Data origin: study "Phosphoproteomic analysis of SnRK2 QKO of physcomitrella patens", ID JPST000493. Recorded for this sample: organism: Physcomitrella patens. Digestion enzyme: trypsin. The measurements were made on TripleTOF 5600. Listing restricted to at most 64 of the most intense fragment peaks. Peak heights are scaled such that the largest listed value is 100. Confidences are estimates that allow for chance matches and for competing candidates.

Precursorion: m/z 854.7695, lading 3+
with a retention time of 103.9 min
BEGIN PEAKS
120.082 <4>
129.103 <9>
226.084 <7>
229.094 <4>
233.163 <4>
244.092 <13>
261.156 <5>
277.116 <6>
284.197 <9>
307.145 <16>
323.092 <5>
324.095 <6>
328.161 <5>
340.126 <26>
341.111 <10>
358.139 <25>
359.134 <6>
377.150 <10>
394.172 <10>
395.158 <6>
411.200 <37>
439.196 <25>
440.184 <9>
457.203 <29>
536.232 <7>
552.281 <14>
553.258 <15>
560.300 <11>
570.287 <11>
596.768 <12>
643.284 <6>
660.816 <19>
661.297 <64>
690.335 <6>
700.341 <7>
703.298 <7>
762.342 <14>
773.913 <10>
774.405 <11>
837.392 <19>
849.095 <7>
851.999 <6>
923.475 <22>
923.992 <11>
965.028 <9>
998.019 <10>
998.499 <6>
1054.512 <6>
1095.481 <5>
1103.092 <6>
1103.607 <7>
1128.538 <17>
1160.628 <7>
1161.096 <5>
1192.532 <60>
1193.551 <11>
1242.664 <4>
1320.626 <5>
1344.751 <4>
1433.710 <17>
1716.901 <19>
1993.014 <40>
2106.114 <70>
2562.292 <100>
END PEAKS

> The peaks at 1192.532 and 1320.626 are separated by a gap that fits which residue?
The two peaks differ by 128.094; this matches lysine (K), residue mass 128.095.

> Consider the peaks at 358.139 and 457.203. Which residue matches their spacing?
Observed difference: 99.064. Matching residue: valine (V). Residue mass: 99.068.

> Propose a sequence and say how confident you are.
ENNVLFEGILLKPSM(ox)VTPGAEC(cam)K
Probability: 99%

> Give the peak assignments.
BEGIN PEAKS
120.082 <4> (Imm-F)
129.103 <9> (y1-H2O)
226.084 <7> (b2-H2O)
229.094 <4> (internal NN)
233.163 <4> (n/a)
244.092 <13> (b2)
261.156 <5> (n/a)
277.116 <6> (internal FE)
284.197 <9> (internal GIL)
307.145 <16> (y2)
323.092 <5> (n/a)
324.095 <6> (n/a)
328.161 <5> (internal NNV)
340.126 <26> (b3-H2O)
341.111 <10> (b3-NH3)
358.139 <25> (b3)
359.134 <6> (n/a)
377.150 <10> (n/a)
394.172 <10> (n/a)
395.158 <6> (n/a)
411.200 <37> (n/a)
439.196 <25> (b4-H2O)
440.184 <9> (n/a)
457.203 <29> (b4)
536.232 <7> (n/a)
552.281 <14> (b5-H2O)
553.258 <15> (b5-NH3)
560.300 <11> (n/a)
570.287 <11> (b5)
596.768 <12> (y11^2)
643.284 <6> (y6-H2O)
660.816 <19> (y12^2)
661.297 <64> (y6)
690.335 <6> (n/a)
700.341 <7> (n/a)
703.298 <7> (n/a)
762.342 <14> (y7)
773.913 <10> (n/a)
774.405 <11> (n/a)
837.392 <19> (n/a)
849.095 <7> (parent-NH3^3)
851.999 <6> (n/a)
923.475 <22> (y17^2)
923.992 <11> (n/a)
965.028 <9> (n/a)
998.019 <10> (n/a)
998.499 <6> (b9-H2O)
1054.512 <6> (n/a)
1095.481 <5> (y10)
1103.092 <6> (y20^2)
1103.607 <7> (n/a)
1128.538 <17> (y11-CH4SO)
1160.628 <7> (n/a)
1161.096 <5> (n/a)
1192.532 <60> (y11)
1193.551 <11> (n/a)
1242.664 <4> (b11)
1320.626 <5> (y12)
1344.751 <4> (n/a)
1433.710 <17> (y13)
1716.901 <19> (y16)
1993.014 <40> (y18)
2106.114 <70> (y19)
2562.292 <100> (parent)
END PEAKS

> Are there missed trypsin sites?
Count: 0.